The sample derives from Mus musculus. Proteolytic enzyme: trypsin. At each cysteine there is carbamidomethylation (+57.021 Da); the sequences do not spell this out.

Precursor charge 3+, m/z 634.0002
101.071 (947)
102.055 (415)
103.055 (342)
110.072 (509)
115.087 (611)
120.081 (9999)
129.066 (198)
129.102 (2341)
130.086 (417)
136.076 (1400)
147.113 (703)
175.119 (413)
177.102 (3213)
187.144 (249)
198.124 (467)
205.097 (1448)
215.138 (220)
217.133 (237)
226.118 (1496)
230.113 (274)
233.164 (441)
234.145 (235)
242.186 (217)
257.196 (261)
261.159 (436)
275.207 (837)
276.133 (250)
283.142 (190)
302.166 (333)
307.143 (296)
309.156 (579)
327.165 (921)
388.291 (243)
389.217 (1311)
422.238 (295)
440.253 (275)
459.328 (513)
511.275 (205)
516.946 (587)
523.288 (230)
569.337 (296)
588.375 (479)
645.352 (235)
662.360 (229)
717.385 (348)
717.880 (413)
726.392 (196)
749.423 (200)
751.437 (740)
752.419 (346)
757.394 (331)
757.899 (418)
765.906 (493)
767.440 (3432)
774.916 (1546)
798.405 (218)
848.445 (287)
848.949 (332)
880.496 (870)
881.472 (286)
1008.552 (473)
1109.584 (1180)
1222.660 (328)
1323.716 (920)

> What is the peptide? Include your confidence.
* GFFPQTITQEYEAIKK [99%]

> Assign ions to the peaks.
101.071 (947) immonium Q
102.055 (415) immonium E
103.055 (342) n/a
110.072 (509) n/a
115.087 (611) n/a
120.081 (9999) immonium F
129.066 (198) n/a
129.102 (2341) y1-H2O
130.086 (417) y1-NH3
136.076 (1400) immonium Y
147.113 (703) y1
175.119 (413) n/a
177.102 (3213) a2
187.144 (249) int(TI-CO)
198.124 (467) int(PQ-CO)
205.097 (1448) b2
215.138 (220) int(TI)
217.133 (237) n/a
226.118 (1496) int(PQ)
230.113 (274) int(QT)
233.164 (441) n/a
234.145 (235) n/a
242.186 (217) int(IK)
257.196 (261) y2-H2O
261.159 (436) n/a
275.207 (837) y2
276.133 (250) n/a
283.142 (190) n/a
302.166 (333) n/a
307.143 (296) n/a
309.156 (579) int(PQT-H2O)
327.165 (921) int(PQT)
388.291 (243) y3
389.217 (1311) n/a
422.238 (295) n/a
440.253 (275) int(PQTI)
459.328 (513) y4
511.275 (205) n/a
516.946 (587) y13^3+
523.288 (230) n/a
569.337 (296) n/a
588.375 (479) y5
645.352 (235) n/a
662.360 (229) y11^2+
717.385 (348) y12-H2O^2+
717.880 (413) y12-NH3^2+
726.392 (196) y12^2+
749.423 (200) n/a
751.437 (740) y6
752.419 (346) n/a
757.394 (331) n/a
757.899 (418) n/a
765.906 (493) y13-H2O^2+
767.440 (3432) n/a
774.916 (1546) y13^2+
798.405 (218) n/a
848.445 (287) y14^2+
848.949 (332) y14^2+ isotope
880.496 (870) n/a
881.472 (286) n/a
1008.552 (473) n/a
1109.584 (1180) y9
1222.660 (328) y10
1323.716 (920) y11